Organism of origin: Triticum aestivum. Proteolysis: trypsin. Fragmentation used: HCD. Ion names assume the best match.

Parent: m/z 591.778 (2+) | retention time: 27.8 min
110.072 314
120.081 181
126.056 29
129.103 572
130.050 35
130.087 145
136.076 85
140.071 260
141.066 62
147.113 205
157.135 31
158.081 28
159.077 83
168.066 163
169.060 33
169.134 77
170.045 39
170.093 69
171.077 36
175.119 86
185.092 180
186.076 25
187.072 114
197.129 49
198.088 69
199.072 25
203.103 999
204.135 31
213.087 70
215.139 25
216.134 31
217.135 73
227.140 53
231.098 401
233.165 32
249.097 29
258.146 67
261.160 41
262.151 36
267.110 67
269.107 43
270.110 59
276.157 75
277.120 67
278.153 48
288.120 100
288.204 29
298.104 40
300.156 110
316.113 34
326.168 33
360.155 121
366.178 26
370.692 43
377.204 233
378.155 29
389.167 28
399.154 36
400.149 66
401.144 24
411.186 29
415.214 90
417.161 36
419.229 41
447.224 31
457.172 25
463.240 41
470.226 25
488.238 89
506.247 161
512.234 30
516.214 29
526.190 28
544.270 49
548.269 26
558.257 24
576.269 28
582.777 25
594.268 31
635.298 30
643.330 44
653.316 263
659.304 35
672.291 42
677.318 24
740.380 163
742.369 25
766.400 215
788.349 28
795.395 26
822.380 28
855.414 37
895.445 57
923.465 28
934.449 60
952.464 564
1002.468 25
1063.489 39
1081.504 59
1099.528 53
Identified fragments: y1 +K = 147.113; y2 +E = 276.157; y3 +T = 377.204; y4 +E = 506.247; y5 +F = 653.316; y6 +L = 766.400; y7 +E = 895.445; y8 +G = 952.464; y9 +E = 1081.504; b2 +TE = 231.098; b3 +G = 288.120; b4 +E = 417.161; b6 +LF = 677.318; y1-H2O = 129.103; y1-NH3 = 130.087; y2-H2O = 258.146; y4-H2O = 488.238; y8-H2O = 934.449; y9-H2O = 1063.489; b2-H2O = 213.087; b3-H2O = 270.110; b4-H2O = 399.154; b5-H2O = 512.234; b6-H2O = 659.304; b7-H2O = 788.349; a2 = 203.103; a4 = 389.167; p-H2O++ = 582.777; int. EG-CO = 159.077; int. EG-H2O = 169.060; int. EG = 187.072; int. LF-CO = 233.165; int. LF = 261.160; int. FE = 277.120; int. EGE-H2O = 298.104; int. GEL = 300.156; int. EGE = 316.113; int. GELF = 447.224; immonium F = 120.081
Peptide matches:
#1 TEGELFETEK	0.99
Modified residues: none; Intensity explained: 61%; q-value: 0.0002; Stretches of unproven order: none